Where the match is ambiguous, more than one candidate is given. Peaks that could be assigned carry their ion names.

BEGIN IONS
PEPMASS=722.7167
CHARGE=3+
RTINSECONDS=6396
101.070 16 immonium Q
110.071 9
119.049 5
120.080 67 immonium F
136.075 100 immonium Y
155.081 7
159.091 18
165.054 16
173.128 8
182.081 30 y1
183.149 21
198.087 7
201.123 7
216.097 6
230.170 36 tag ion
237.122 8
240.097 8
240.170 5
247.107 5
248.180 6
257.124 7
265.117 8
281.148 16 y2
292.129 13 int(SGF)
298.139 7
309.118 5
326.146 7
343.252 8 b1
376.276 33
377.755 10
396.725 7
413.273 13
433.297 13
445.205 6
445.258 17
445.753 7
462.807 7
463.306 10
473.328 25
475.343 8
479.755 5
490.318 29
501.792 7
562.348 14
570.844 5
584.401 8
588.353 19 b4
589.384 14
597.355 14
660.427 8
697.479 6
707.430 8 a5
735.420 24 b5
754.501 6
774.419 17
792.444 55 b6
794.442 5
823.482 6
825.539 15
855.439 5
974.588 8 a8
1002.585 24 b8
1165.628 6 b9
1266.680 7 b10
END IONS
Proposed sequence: [TMT6plex]-ITSGFGPIYTYQQSIVY
How sure: high
Mods: a TMT 6/10/11-plex tag on the N-terminus; Molecular formula: C100[13C]4H153N20[15N]O29; Monoisotopic mass: 2165.1248 Da; Mass error: +1.6 ppm; Share of listed intensity explained: 47%; Measured neutral mass: 2165.128 Da; Peptide ends: one end was not made by the enzyme

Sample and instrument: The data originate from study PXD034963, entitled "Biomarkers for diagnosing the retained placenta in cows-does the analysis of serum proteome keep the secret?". Taxonomy: Bos taurus. Conditions of this sample: material: serum; time: 12-24 h after calving; mixed groups: retained placenta and physiologic puerperium samples plus pooled internal standard. The digesting enzyme was trypsin. MS used: Q Exactive.